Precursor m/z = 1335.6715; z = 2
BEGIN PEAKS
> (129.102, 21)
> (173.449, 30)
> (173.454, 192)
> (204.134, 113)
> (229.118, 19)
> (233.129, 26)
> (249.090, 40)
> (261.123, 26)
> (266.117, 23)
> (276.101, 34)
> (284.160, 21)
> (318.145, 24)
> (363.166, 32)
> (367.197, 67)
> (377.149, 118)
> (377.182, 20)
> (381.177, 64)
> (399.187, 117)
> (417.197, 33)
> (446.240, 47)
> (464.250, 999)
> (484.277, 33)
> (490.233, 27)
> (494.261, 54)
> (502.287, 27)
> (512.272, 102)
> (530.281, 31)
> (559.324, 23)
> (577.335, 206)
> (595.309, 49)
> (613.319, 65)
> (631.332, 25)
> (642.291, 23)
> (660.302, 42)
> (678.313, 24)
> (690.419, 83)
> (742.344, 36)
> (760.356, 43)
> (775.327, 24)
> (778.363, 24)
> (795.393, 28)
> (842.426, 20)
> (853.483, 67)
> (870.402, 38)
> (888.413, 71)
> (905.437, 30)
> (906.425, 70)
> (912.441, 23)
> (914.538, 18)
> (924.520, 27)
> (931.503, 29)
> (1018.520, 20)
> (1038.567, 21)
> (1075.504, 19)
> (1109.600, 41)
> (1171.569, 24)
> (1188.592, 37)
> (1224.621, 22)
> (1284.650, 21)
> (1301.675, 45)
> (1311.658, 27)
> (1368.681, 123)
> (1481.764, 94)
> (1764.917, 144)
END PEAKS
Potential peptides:
- EVSTITM(ox)QPSVLGSDANAYLLPYGK	near certain, 99%
Mods: oxidation on M7
Monoisotopic mass: 2669.3258 Da
Precursor mass error: +1.0 ppm
Explained intensity: 76%
Bonds covered: 19 of 24
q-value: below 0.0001
Organism: Sulfurospirillum multivorans
Observed mass: 2669.328 Da
Order taken from the database: E1-V2, S3-T4, P9-V11, G24-K25
Fragment annotation: 204.13 y2 | 367.20 y3 | 464.25 y4 | 577.34 y5 | 690.42 y6 | 853.48 y7 | 924.52 y8 | 1038.57 y9 | 1109.60 y10 | 1224.62 y11 | 1311.66 y12 | 1368.68 y13 | 1481.76 y14 | 1764.92 y17 | 229.12 b2 | 417.20 b4 | 530.28 b5 | 631.33 b6 | 778.36 b7 | 906.43 b8 | 129.10 y1-H2O | 446.24 y4-H2O | 399.19 b4-H2O | 512.27 b5-H2O | 613.32 b6-H2O | 760.36 b7-H2O | 842.43 b8-CH4SO | 888.41 b8-H2O | 1171.57 b11-H2O | 1284.65 b12-H2O | 502.29 a5 | 233.13 internal PY-CO | 249.09 internal TM(ox) | 261.12 internal PY | 276.10 internal M(ox)Q | 284.16 internal PSV | 318.15 internal PYG | 377.15 internal TM(ox)Q | 490.23 internal ITM(ox)Q

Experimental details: Species in the dataset: Sulfurospirillum multivorans and Sulfurospirillum cavolei NBRC 109482. The sample: material: cells; extract: crude extract, short SDS gel cleanup. The protein sample was treated with trypsin for digestion. Instrument and fragmentation method: Orbitrap Fusion, HCD.